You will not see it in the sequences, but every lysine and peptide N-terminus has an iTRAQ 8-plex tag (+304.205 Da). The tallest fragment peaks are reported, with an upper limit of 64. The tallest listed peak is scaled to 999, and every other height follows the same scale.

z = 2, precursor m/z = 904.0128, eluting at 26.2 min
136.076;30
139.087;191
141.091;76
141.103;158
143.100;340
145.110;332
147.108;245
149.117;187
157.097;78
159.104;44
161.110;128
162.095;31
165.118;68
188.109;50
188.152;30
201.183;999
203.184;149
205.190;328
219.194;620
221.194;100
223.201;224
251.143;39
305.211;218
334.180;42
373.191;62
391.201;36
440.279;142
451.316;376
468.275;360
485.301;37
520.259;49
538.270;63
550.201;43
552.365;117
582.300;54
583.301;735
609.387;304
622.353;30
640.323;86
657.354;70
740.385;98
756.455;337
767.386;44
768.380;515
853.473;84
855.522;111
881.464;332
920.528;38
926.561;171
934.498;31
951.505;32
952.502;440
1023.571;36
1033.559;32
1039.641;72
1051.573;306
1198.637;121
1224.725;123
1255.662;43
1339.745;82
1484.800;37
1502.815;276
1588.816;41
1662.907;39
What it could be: {"YDGQIAVFGTK": "very high, 99%"}
PTMs: only the fixed ones
Calculated monoisotopic mass: 1806.0137 Da
Precursor mass error: -1.5 ppm
Matched intensity: 49%
Measured neutral mass: 1806.011 Da
Marked peaks:
- b_2, 583.301
- b_4, 768.380
- b_6, 952.502
- y_1, 451.316
- b_1, 468.275
- y_4, 756.455
- b_5, 881.464
- b_7, 1051.573
- y_3, 609.387
- intact tag, 305.211
- y_6, 926.561
- a_1, 440.279
- y_9, 1224.725
- b_8, 1198.637
- y_2, 552.365
- y_5, 855.522
- a_4, 740.385
- b_3, 640.323
- a_5, 853.473
- y_10, 1339.745
- y_7, 1039.641
- b_9, 1255.662
- a_7, 1023.571
- b_7-H2O, 1033.559
- b_6-H2O, 934.498
- imm. Y, 136.076

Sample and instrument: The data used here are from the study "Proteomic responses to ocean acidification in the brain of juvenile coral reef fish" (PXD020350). The sample analysed here came from Acanthochromis polyacanthus. Sample conditions: material: whole brain; time: juvenile, 5 weeks old; extract: protein, tryptic peptides, SCX fractionated; mixed channels: control and elevated CO2 (short-term, long-term, inter-generational) for sensitive and tolerant parental phenotypes. The sample was digested using trypsin. Run on Q Exactive HF.